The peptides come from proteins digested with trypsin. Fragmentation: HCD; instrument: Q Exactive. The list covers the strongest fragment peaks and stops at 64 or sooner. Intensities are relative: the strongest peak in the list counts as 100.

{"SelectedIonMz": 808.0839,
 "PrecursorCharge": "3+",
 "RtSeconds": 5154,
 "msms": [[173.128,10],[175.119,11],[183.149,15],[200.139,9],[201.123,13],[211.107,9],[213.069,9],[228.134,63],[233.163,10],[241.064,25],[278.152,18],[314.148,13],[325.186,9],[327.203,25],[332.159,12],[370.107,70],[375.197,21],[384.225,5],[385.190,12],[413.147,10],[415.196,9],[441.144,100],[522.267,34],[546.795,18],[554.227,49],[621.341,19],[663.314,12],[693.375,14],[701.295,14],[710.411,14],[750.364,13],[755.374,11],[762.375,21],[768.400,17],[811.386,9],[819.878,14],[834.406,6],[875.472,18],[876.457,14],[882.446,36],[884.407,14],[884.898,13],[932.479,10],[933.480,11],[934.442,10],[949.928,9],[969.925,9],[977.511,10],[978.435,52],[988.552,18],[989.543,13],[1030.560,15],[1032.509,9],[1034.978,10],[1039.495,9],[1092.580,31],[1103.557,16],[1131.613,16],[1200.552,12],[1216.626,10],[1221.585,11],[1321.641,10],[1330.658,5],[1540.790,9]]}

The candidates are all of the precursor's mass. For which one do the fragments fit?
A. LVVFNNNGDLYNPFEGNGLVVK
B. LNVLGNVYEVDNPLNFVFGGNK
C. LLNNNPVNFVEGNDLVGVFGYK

B, which is LNVLGNVYEVDNPLNFVFGGNK. Match counts for b and y ions: 1 for A, 14 for B and 0 for C.

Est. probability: 99%
Peak labels: 228.134 = b2; 882.446 = y8; 522.267 = y5; 1092.580 = y10; 327.203 = b3; 375.197 = y4; 621.341 = y6; 546.795 = y10++; 768.400 = y7; 710.411 = b7; 1216.626 = b11; 1321.641 = y12; 211.107 = b2-NH3; 200.139 = a2; 325.186 = int. NPL; 1540.790 = b14; 1330.658 = b12; 384.225 = int. NVLG